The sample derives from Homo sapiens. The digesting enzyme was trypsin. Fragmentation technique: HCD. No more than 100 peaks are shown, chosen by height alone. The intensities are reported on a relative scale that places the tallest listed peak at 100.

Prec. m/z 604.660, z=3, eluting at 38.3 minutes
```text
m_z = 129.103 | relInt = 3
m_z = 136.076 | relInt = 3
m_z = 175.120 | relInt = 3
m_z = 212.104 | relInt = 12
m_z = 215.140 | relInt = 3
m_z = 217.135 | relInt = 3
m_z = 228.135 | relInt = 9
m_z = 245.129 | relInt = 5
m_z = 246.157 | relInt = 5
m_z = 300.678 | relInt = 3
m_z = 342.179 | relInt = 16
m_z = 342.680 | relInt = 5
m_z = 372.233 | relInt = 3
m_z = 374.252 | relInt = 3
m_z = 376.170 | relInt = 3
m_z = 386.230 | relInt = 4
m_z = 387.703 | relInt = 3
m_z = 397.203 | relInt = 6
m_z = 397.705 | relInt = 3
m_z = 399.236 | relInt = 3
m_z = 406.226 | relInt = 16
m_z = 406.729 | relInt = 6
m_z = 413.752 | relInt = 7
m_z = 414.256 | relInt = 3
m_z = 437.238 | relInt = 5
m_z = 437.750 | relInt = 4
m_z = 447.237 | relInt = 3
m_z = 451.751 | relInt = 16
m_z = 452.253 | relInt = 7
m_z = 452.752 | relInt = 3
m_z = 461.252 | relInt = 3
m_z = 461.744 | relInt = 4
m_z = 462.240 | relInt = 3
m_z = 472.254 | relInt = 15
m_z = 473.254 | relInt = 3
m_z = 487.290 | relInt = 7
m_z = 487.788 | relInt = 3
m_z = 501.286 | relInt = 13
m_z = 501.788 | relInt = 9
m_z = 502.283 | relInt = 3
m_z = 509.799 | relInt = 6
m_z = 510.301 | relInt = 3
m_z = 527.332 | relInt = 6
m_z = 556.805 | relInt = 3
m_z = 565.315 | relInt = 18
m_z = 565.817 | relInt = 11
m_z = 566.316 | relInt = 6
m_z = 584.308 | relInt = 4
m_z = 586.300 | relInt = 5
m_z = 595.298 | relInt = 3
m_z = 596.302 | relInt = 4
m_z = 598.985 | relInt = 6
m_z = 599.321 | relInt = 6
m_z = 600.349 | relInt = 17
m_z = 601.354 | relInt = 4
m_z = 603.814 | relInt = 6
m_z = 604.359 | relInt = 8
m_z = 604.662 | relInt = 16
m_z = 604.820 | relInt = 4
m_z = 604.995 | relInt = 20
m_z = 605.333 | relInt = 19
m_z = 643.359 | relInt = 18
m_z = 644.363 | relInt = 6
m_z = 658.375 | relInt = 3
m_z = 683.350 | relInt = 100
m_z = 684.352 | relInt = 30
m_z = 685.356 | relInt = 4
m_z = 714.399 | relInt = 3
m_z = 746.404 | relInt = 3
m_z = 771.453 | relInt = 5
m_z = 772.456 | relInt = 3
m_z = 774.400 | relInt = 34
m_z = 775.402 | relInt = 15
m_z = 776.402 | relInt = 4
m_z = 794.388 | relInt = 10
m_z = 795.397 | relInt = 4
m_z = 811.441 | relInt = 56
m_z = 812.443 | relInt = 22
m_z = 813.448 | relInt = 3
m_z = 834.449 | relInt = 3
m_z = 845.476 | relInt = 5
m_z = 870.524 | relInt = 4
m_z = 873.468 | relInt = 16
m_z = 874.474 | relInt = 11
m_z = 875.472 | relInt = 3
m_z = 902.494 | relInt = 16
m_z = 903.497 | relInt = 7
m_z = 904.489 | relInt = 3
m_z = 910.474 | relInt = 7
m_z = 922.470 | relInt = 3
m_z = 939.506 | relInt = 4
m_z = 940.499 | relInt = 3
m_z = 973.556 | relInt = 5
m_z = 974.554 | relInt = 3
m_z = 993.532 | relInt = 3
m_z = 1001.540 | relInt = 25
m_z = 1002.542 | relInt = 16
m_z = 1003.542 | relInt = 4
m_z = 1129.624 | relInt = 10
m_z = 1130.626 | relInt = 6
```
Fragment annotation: y1 +R 175.120; y2 +A 246.157; y4 +PE 472.254; y5 +N 586.300; y6 +P 683.350; y6++ 342.179; y8 +VQ 910.474; b4 527.332; b6 +PF 771.453; b6++ 386.230; b7 +M 902.494; b7++ 451.751; b8++ +V 501.286; b9 +Q 1129.624; b9++ 565.315; y7-NH3 794.388; y7-H2O++ 397.203; b9-NH3++ 556.805; prec-NH3+++ 598.985; prec+++ 604.662; internal PN 212.104; internal PF-CO 217.135; internal VQ 228.135; internal PF 245.129; internal PFM 376.170; internal RLE 399.236; y6++ iso1 342.680; y7-H2O++ iso1 397.705; b7++ iso1 452.253; b7++ iso2 452.752; y4 iso1 473.254; b8++ iso1 501.788; b9++ iso1 565.817; b9++ iso2 566.316; prec-NH3+++ iso1 599.321; prec+++ iso1 604.995; prec+++ iso2 605.333; y6 iso1 684.352; y6 iso2 685.356; b6 iso1 772.456; y7-NH3 iso1 795.397; b7 iso1 903.497; b9 iso1 1130.626
Assignment: KRLEPFMVQPNPEAR
Reliability: firm, 99%
Modified residues: none
Elemental formula: C80H130N24O22S
Intensity explained: 52%
Bond coverage: 9 of 14
Source protein: Tubby-related protein 3 (TULP3, O75386)
Position in protein: 42-56
Measured neutral mass: 1810.958 Da
Order taken from the database: K1-E4, P5-F6, P12-E13